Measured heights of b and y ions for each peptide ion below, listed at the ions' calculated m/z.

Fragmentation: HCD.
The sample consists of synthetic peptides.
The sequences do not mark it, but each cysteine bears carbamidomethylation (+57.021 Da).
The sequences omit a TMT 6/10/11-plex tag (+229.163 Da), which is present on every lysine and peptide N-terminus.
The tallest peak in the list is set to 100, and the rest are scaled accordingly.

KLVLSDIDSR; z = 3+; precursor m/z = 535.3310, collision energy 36
'175.119' '9' y1
'262.151' '100' y2
'294.218' '9' b1^2
'350.760' '16' b2^2
'400.294' '28' b3^2
'456.836' '15' b4^2
'490.262' '14' y4
'500.352' '6' b5^2
'557.865' '58' b6^2
'587.428' '2' b1
'605.289' '2' y5
'614.407' '7' b7^2
'671.921' '86' b8^2
'692.321' '8' y6
'700.512' '2' b2
'715.437' '5' b9^2
'799.581' '2' b3
'805.405' '12' y7
'904.473' '5' y8
'912.665' '1' b4
'1017.557' '4' y9
'1114.724' '2' b6

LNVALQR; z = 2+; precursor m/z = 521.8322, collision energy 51
'175.119' '55' y1
'303.178' '12' y2
'343.254' '29' b1
'416.262' '3' y3
'457.297' '100' b2
'487.299' '4' y4
'556.366' '45' b3
'586.367' '4' y5
'627.403' '21' b4
'700.410' '4' y6
'740.487' '1' b5

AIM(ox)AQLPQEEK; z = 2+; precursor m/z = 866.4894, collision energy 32
'301.207' '21' b1
'376.276' '19' y1
'414.291' '24' b2
'505.318' '13' y2
'561.327' '10' b3
'632.364' '7' b4
'634.361' '7' y3
'760.422' '22' b5
'762.419' '3' y4
'859.472' '100' y5
'873.507' '30' b6
'972.556' '19' y6
'1098.618' '2' b8
'1100.615' '9' y7
'1171.652' '13' y8
'1227.661' '3' b9
'1318.687' '6' y9
'1356.703' '4' b10
'1431.771' '3' y10

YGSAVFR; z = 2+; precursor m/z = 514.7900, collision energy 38
'175.119' '100' y1
'322.187' '7' y2
'393.234' '9' b1
'421.256' '2' y3
'450.255' '4' b2
'492.293' '3' y4
'537.287' '12' b3
'579.325' '3' y5
'608.324' '44' b4
'636.346' '13' y6
'707.393' '31' b5
'854.461' '8' b6

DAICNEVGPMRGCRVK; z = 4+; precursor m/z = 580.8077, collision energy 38
'345.197' '65' b1
'376.276' '87' y1
'411.569' '2' y8^3
'416.234' '91' b2
'424.752' '10' y5^2
'430.576' '8' y9^3
'463.599' '45' y10^3
'475.344' '21' y2
'529.318' '100' b3
'544.627' '6' y12^3
'568.323' '3' y7^2
'597.971' '7' y13^3
'615.962' '6' b14^3
'616.849' '13' y8^2
'635.665' '4' y14^3
'645.360' '36' y9^2
'659.344' '16' y15^3
'689.349' '30' b4
'694.894' '21' y10^2
'759.416' '8' y11^2
'803.392' '29' b5
'816.437' '10' y12^2
'848.497' '4' y5
'896.453' '17' y13^2
'932.435' '26' b6

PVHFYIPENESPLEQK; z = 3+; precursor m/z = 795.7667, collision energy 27
'282.179' '11' b3^2
'355.713' '49' b4^2
'373.734' '2' y4^2
'376.276' '25' y1
'422.260' '87' y5^2
'426.291' '5' b2
'437.245' '100' b5^2
'465.777' '24' y6^2
'493.787' '60' b6^2
'504.334' '36' y2
'542.313' '3' b7^2
'563.350' '15' b3
'587.319' '2' y8^2
'606.834' '9' b8^2
'633.377' '31' y3
'663.856' '7' b9^2
'700.367' '74' y10^2
'710.419' '12' b4
'728.377' '26' b10^2
'746.461' '11' y4
'756.909' '8' y11^2
'771.893' '25' b11^2
'820.420' '2' b12^2
'843.514' '75' y5
'873.482' '25' b5
'876.962' '3' b13^2
'930.546' '23' y6
'941.483' '3' b14^2
'986.566' '76' b6
'1059.588' '5' y7
'1173.631' '5' y8
'1212.661' '3' b8
'1302.674' '2' y9
'1399.727' '18' y10
'1455.747' '3' b10
'1542.779' '4' b11

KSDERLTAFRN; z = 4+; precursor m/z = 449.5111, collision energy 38
'133.061' '4' y1
'294.218' '3' b1^2
'337.734' '2' b2^2
'358.882' '8' b5^3
'395.247' '100' b3^2
'430.259' '3' b7^3
'436.230' '5' y3
'439.254' '7' y7^2
'453.938' '6' b8^3
'459.768' '17' b4^2
'502.961' '7' b9^3
'503.775' '35' y8^2
'507.267' '8' y4
'608.315' '7' y5
'721.399' '4' y6

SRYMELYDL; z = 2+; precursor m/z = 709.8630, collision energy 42
'132.102' '15' y1
'247.129' '13' y2
'317.202' '9' b1
'384.207' '11' b4^2
'448.729' '100' b5^2
'473.303' '9' b2
'505.271' '22' b6^2
'586.802' '7' b7^2
'636.367' '4' b3
'644.316' '19' b8^2
'767.407' '7' b4
'896.450' '47' b5
'1009.534' '12' b6

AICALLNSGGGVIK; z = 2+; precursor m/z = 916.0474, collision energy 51
'301.207' '100' b1
'376.276' '20' y1
'414.291' '38' b2
'489.360' '6' y2
'574.322' '44' b3
'645.359' '20' b4
'758.443' '7' b5

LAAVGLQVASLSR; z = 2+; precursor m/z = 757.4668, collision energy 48
'175.119' '65' y1
'262.151' '17' y2
'343.254' '100' b1
'375.235' '9' y3
'414.291' '96' b2
'462.267' '10' y4
'485.328' '80' b3
'515.306' '2' y10^2
'533.304' '10' y5
'584.397' '32' b4
'632.373' '6' y6
'641.418' '85' b5
'754.502' '26' b6
'760.431' '4' y7
'873.515' '2' y8
'882.561' '16' b7
'930.537' '7' y9
'981.629' '2' b8
'1029.605' '3' y10
'1100.642' '5' y11
'1171.679' '8' y12
'1339.815' '2' b12

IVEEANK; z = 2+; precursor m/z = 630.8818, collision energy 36
'343.254' '87' b1
'376.276' '39' y1
'442.323' '31' b2
'490.319' '24' y2
'561.356' '36' y3
'571.365' '37' b3
'690.398' '36' y4
'700.408' '29' b4
'771.445' '28' b5
'819.441' '43' y5
'885.488' '11' b6
'918.509' '100' y6

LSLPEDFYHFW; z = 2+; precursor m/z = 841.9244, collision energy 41
'205.097' '5' y1
'343.254' '14' b1
'352.166' '4' y2
'430.286' '37' b2
'543.370' '61' b3
'640.423' '1' b4
'769.466' '9' b5
'884.493' '100' b6
'1031.561' '31' b7
'1194.624' '10' b8

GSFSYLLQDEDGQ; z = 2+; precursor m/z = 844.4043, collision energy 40
'147.076' '23' y1
'204.098' '15' y2
'287.192' '7' b1
'319.125' '3' y3
'374.224' '17' b2
'521.292' '25' b3
'608.324' '81' b4
'771.387' '100' b5
'884.472' '55' b6
'997.556' '10' b7
'1125.614' '2' b8
'1240.641' '3' b9